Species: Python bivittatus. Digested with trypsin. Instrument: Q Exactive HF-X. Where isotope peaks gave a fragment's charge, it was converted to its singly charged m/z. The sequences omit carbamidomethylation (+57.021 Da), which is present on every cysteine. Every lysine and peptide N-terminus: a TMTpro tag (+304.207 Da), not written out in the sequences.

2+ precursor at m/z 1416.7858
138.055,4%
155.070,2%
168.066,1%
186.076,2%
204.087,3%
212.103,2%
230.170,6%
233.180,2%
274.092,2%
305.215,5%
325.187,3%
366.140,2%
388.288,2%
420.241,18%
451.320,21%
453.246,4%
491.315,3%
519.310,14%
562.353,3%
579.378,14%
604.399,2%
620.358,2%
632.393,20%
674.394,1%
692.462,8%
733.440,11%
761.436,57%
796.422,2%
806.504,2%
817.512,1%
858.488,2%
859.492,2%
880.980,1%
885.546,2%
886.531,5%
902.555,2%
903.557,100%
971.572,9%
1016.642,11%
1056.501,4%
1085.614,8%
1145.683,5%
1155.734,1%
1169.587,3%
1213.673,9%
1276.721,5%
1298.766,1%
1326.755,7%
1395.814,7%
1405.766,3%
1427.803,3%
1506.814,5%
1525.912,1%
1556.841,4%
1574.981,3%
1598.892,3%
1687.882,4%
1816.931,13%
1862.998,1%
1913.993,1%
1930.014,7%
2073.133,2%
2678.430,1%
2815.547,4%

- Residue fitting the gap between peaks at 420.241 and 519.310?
  Gap of 99.069 observed, consistent with residue mass 99.068 for valine (V).

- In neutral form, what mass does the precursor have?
  2831.557 Da, from (m/z − 1.00728) × 2.

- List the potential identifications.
  1. DVLEPLNQLTEMEIPNIQK | 0.99

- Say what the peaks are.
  [(212.103, "internal-PN"), (305.215, "tag ion"), (325.187, "internal-PLN"), (420.241, "b1"), (451.320, "y1"), (453.246, "internal-PLNQ"), (491.315, "a2"), (519.310, "b2"), (562.353, "y2-NH3"), (579.378, "y2"), (604.399, "a3"), (632.393, "b3"), (692.462, "y3"), (733.440, "a4"), (761.436, "b4"), (806.504, "y4"), (858.488, "b5"), (859.492, "b5 13C"), (886.531, "y5-NH3"), (903.557, "y5"), (971.572, "b6"), (1016.642, "y6"), (1085.614, "b7"), (1145.683, "y7"), (1213.673, "b8"), (1276.721, "y8"), (1298.766, "a9"), (1326.755, "b9"), (1405.766, "y9"), (1427.803, "b10"), (1506.814, "y10"), (1556.841, "b11"), (1687.882, "b12"), (1816.931, "b13"), (1930.014, "b14")]

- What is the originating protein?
  Rho GTPase-activating protein 17 isoform X1 (ARHGAP17, A0A9F5J3X2), residues 68 to 86.

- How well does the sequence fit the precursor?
  Theoretical m/z 1416.7873; mass error -1.0 ppm.

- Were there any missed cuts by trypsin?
  The peptide contains none.

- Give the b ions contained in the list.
  b1, b2, b3, b4, b5, b6, b7, b8, b9, b10, b11, b12, b13 and b14.